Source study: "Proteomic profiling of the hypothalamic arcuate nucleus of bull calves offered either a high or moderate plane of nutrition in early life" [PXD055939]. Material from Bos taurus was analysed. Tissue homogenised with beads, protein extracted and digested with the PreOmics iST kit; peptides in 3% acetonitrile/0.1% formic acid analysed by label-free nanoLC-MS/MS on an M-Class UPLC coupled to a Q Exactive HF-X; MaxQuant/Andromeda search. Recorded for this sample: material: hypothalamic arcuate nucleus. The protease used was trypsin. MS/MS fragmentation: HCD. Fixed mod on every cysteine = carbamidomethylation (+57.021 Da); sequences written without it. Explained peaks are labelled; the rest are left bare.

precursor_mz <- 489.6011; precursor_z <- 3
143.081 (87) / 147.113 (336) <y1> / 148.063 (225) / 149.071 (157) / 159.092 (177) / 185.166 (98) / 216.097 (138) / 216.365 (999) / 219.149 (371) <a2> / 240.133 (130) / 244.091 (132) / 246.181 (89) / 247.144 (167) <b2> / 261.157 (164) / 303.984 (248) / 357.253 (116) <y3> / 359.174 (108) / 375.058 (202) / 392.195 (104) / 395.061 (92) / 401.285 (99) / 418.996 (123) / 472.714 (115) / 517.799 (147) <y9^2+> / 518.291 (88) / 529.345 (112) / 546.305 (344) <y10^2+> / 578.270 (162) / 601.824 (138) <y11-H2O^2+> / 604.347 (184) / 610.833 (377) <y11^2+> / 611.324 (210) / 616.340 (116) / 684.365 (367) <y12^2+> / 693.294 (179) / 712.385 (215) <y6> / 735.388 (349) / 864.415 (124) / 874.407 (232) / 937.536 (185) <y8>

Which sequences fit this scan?
VFEGPPKPEEPLK (prob. 99%)

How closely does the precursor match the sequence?
The calculated m/z equals 489.6012; accordingly, the error equals -0.1 ppm.